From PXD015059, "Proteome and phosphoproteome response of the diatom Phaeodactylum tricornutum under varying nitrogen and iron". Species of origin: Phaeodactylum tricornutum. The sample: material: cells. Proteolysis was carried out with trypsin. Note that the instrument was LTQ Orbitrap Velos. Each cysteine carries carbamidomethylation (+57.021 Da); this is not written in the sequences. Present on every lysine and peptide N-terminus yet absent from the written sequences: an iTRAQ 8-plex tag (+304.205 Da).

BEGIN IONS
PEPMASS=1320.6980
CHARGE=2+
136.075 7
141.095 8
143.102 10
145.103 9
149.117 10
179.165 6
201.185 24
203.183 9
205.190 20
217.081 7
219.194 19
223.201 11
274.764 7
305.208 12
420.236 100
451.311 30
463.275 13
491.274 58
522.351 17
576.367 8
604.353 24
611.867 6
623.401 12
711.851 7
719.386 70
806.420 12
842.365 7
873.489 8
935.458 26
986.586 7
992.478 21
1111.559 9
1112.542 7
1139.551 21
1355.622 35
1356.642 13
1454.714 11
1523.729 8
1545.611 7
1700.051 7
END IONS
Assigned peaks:
b1 420.24
b4 719.39
b2 491.27
b10 1355.62
y1 451.31
b6 935.46
b3 604.35
b7 992.48
b8 1139.55
y2 522.35
a2 463.28
b5 806.42
y3 623.40
b11 1454.71
a8 1111.56
b12-H2O 1523.73
a3 576.37
y5 873.49
imm Y 136.08
int SE 217.08
y6 986.59
Suggested sequence: DALDSEGFTDVSILSYTAK
Confidence: 0.99
Close rivals: none
Modified residues: only the fixed ones; Molecular formula: C103[13C]14H186N26[15N]2O40; Monoisotopic mass: 2639.3792 Da; Share of listed intensity explained: 72%; Bond coverage: 15 of 18; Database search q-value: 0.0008; Protein match: Delta-aminolevulinic acid dehydratase (PTTT1_LOCUS27502, A0A8J9TEJ3); Residues: 9-27; Organism: Phaeodactylum tricornutum; Precursor neutral mass: 2639.381 Da